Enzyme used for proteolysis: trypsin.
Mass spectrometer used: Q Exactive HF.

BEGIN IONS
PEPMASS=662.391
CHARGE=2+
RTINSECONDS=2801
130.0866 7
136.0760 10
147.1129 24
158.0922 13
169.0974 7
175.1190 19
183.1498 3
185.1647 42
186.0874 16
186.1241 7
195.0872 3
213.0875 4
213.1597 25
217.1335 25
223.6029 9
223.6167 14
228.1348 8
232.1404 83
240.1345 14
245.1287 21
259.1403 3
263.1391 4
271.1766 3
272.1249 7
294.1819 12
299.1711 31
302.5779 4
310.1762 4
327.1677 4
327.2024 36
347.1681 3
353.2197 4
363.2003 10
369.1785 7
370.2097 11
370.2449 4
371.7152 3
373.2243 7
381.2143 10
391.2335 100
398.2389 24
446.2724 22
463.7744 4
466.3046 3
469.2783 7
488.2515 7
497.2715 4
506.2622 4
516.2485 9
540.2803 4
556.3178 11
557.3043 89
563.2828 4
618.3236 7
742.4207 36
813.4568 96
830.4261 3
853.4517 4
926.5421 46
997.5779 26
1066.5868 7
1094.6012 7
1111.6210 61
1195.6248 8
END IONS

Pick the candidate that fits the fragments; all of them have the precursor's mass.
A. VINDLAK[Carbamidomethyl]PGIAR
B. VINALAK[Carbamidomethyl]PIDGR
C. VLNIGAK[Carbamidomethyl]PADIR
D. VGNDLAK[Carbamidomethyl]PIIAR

B fits best. b and y ions that find a matching peak: 6 for A, 15 for B, 6 for C and 1 for D.

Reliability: 90%
Identified fragments: 158.09 y(1)-NH3; 175.12 y(1); 185.16 a(2); 186.09 int(NA); 213.16 b(2); 228.13 int(IN); 232.14 y(2); 299.17 int(INA); 310.18 b(3)-NH3; 327.20 b(3); 347.17 y(3); 363.20 y(6)-NH3++; 370.21 int(NALA); 370.24 a(4); 371.72 y(6)++; 381.21 b(4)-NH3; 398.24 b(4); 463.77 y(8)++; 540.28 y(5)-NH3; 556.32 y(10)++; 557.30 y(5); 742.42 y(6); 813.46 y(7); 926.54 y(8); 997.58 y(9); 1094.60 y(10)-NH3; 1111.62 y(10)